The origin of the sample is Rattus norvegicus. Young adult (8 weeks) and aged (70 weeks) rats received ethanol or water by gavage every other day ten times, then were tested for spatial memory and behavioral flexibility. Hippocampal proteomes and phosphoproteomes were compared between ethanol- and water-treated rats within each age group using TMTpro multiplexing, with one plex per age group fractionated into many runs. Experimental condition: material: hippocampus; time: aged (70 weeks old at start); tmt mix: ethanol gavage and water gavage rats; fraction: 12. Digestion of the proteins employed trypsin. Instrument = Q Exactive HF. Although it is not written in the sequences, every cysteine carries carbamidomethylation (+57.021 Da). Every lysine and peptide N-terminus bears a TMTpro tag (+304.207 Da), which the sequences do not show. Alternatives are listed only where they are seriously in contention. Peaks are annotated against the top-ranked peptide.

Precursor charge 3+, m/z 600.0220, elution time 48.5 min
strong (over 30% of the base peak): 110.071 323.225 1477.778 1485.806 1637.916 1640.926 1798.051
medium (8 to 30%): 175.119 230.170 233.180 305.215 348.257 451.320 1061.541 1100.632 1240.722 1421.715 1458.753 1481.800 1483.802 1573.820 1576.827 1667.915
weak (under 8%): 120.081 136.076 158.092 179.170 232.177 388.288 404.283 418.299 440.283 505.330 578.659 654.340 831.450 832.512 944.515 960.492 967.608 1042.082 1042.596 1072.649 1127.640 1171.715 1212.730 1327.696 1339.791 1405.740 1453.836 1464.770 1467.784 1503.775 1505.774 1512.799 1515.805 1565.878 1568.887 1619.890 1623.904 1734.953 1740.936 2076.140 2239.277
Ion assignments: 175.119 -> y1 +R, 831.450 -> y7, 960.492 -> y8 +E, 1061.541 -> y9 +T, 967.608 -> b3 +KTE, 1127.640 -> b4 +C, 1240.722 -> b5 +L, 1339.791 -> b6 +V, 1453.836 -> b7 +N, 158.092 -> y1-NH3, 1212.730 -> a5, 1798.051 -> prec, 305.215 -> cleaved tag
Match: KTECLVNLGR (0.90)
Modified residues: only the fixed ones
Elemental formula: C65[13C]14H138N18[15N]4O22S
Calculated mass: 1797.0428 Da
Explained intensity: 19%
Cleavages seen: 8 of 9
From protein: Protein-lysine N-methyltransferase SMYD4 (Smyd4, D4AEC7)
Protein's organism: Rattus norvegicus
Observed mass: 1797.044 Da
Residues the ladder does not order: L8-G9